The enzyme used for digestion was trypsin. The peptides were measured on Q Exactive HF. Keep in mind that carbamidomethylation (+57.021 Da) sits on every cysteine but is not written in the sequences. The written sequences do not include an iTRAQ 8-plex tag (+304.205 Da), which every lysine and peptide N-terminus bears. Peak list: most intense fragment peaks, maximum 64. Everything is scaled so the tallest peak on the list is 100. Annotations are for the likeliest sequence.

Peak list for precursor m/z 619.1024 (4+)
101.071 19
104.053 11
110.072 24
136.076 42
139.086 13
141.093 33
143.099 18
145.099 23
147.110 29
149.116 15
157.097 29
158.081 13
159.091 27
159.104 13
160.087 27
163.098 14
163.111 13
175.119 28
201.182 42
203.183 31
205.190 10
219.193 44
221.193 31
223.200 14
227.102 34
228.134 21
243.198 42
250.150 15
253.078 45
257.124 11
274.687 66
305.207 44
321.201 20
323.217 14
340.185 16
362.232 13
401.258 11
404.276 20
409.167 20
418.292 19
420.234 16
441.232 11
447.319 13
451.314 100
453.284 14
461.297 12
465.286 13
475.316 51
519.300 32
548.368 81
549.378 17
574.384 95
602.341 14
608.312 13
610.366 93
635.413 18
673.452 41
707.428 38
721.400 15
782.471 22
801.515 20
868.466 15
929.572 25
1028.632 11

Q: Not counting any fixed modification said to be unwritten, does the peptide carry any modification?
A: No, nothing to report.

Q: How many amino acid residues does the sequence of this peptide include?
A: A total of 17 residues.

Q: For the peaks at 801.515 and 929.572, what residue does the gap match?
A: Here the gap is 128.057, a match for glutamine (Q) with its residue mass of 128.059.

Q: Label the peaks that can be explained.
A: 451.31 [y_1] | 574.38 [b_3] | 548.37 [y_2] | 274.69 [y_2 2+] | 475.32 [b_2] | 136.08 [immonium Y] | 673.45 [b_4] | 929.57 [b_6] | 782.47 [y_4] | 801.52 [b_5] | 101.07 [immonium Q] | 447.32 [a_2] | 362.23 [b_1] | 1028.63 [b_7]

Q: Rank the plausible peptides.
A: GLVVQQVYDQGTVFSPK, probability 0.99